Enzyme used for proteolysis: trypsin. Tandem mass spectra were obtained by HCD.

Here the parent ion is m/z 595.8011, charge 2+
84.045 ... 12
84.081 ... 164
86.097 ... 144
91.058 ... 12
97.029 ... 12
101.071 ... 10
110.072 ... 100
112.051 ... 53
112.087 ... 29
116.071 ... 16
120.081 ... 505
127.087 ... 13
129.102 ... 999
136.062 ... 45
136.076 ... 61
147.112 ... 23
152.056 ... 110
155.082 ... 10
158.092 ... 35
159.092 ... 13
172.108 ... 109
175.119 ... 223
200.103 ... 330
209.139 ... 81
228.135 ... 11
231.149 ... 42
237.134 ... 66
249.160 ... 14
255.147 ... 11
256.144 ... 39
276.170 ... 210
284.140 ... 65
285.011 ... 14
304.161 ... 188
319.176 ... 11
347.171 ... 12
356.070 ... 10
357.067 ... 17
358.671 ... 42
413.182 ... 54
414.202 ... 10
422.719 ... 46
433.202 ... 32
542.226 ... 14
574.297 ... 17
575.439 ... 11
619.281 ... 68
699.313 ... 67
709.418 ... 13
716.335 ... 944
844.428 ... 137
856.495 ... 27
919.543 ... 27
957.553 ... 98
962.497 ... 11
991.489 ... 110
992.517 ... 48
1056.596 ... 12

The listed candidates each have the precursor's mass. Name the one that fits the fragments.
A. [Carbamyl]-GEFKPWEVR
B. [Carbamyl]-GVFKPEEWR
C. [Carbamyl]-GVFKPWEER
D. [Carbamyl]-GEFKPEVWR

C
Totals of matched b and y ions: 1 for A, 9 for B, 11 for C and 1 for D.

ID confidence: 99%
What each peak is: E-H2O immonium 84.045 | K-NH3 immonium 84.081 | R-NH3 immonium 112.087 | F immonium 120.081 | y1-NH3 158.092 | W immonium 159.092 | a2 172.108 | y1 175.119 | b2 200.103 | internal PW-CO 256.144 | internal FK 276.170 | internal PW 284.140 | y2 304.161 | a3 319.176 | b3 347.171 | y5++ 358.671 | internal PWE 413.182 | y6-NH3++ 414.202 | y6++ 422.719 | y3 433.202 | internal PWEE 542.226 | y4 619.281 | y5-NH3 699.313 | y5 716.335 | y6 844.428 | y7 991.489